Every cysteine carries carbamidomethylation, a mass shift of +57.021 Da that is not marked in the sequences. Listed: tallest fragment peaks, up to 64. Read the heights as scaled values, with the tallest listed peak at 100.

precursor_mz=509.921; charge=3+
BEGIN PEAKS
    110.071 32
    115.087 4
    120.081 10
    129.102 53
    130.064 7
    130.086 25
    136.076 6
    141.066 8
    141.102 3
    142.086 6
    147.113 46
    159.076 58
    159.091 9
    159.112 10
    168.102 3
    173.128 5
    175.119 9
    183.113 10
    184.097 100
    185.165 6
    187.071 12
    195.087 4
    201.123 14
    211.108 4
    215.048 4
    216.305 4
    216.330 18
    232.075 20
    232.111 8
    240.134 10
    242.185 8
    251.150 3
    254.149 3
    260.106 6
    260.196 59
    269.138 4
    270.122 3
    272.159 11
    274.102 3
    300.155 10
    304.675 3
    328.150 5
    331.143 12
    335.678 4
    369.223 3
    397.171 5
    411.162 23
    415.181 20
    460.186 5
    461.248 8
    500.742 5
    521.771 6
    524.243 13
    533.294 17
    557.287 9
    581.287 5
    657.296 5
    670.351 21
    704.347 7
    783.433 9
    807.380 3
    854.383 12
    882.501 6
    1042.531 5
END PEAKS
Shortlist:
  DAK(succ)ACVIHGTDLK	almost certain
Modified residues: succinylation on K3; Chemical formula: C64H106N18O23S; Calculated monoisotopic mass: 1526.7399 Da; Protein: Sodium/potassium-transporting ATPase subunit alpha-3 (Atp1a3, Q6PIC6); Species: Mus musculus; Measured neutral mass: 1526.741 Da; Residues whose order the peaks leave open: D1-A2, G9-D11
Annotation: 260.196 = y2; 159.076 = a2; 129.102 = y1-H2O; 147.113 = y1; 110.071 = immonium H; 130.086 = y1-NH3; 411.162 = int HGTD; 670.351 = y6; 232.075 = int AC; 415.181 = b3; 533.294 = y5; 187.071 = b2; 331.143 = int ACV; 272.159 = int AK(succ)-CO; 300.155 = int AK(succ); 557.287 = y10^2; 783.433 = y7; 232.111 = int CV-CO; 242.185 = y2-H2O; 521.771 = y9^2; 260.106 = int CV; 882.501 = y8; 460.186 = int K(succ)AC; 397.171 = b3-H2O; 1042.531 = y9; 195.087 = int HG; 335.678 = y6^2; 251.150 = int IH; 274.102 = int GTD

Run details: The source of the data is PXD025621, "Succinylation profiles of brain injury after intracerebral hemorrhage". The biological source of the sample is Mus musculus. Conditions of this sample: strain: C57BL/6; material: brain tissue; treatment: sham (saline injection); time: 3 days after surgery; extract: succinyllysine-enriched peptides. Digested with trypsin. Which instrument and fragmentation? Q Exactive HF and HCD.